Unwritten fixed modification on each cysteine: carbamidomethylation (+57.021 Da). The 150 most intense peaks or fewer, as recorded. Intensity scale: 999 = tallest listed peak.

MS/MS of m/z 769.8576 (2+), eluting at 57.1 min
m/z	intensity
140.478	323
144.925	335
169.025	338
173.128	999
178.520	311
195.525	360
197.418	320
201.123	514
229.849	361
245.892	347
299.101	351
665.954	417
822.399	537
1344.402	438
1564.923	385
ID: SLESYHFIDENGK
Estimated probability: 60%
Interpreted peaks:
- 822.399: y7
- 201.123: b2
- 173.128: a2

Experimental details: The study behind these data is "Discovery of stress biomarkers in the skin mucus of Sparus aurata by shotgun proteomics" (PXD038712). The material is from Sparus aurata. Recorded for this sample: material: skin mucus; treatment: hypoxia. Digestion was done with trypsin. Data were collected on Q Exactive.